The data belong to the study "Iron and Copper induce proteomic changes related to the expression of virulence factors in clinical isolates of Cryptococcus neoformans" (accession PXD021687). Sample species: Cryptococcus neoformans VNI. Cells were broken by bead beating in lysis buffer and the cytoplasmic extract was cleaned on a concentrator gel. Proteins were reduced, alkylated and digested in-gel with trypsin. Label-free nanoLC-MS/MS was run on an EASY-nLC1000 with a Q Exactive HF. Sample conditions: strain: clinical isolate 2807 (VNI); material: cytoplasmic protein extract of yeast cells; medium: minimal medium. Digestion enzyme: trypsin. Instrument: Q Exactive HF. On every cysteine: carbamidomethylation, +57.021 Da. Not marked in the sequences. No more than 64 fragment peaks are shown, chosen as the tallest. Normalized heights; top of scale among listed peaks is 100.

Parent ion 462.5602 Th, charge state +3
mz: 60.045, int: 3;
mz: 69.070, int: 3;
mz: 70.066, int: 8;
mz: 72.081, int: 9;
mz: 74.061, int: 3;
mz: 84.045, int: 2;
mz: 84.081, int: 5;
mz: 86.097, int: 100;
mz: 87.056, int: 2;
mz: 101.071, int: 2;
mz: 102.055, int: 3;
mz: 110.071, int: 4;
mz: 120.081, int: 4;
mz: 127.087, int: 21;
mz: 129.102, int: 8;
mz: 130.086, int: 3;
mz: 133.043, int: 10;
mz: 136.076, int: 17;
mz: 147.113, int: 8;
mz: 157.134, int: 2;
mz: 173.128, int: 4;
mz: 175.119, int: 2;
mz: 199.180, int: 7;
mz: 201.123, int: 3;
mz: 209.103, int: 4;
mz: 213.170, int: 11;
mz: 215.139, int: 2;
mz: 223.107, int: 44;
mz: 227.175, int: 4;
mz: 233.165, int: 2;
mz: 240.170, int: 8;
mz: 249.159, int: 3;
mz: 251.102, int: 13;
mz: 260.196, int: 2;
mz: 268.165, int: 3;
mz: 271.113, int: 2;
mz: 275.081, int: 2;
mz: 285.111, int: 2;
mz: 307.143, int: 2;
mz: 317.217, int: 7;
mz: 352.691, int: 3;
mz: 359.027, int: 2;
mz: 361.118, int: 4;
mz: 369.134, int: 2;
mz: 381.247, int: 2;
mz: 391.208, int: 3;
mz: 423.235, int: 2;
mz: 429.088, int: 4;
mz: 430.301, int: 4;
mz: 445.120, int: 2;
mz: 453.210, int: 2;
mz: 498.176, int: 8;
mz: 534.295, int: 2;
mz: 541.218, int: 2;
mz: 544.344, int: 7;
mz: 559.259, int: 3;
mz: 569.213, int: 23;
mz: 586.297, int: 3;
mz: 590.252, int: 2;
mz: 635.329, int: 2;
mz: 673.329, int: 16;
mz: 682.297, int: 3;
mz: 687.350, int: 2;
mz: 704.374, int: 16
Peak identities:
147.113: y1
74.061: y1++
260.196: y2
317.217: y3
430.301: y4
544.344: y5
704.374: y6
352.691: y6++
209.103: b2
369.134: b3
498.176: b4
569.213: b5
285.111: b5++
682.297: b6
129.102: y1-H2O
130.086: y1-NH3
687.350: y6-NH3
541.218: a5
275.081: int. CN
361.118: int. CEA
84.045: imm E-H2O
84.081: imm K-NH3
86.097: imm L/I
87.056: imm N
102.055: imm E
110.071: imm H
133.043: imm C(cam)
Suggested sequence: AHCEAICNLGLK [0.99]
Mods: only the fixed ones
Calculated monoisotopic mass: 1384.6591 Da
Protein: homocitrate synthase (CNAG_00992, J9VTV3)
Location: 120-131
Species: Cryptococcus neoformans
Residues the ladder does not order: A1-H2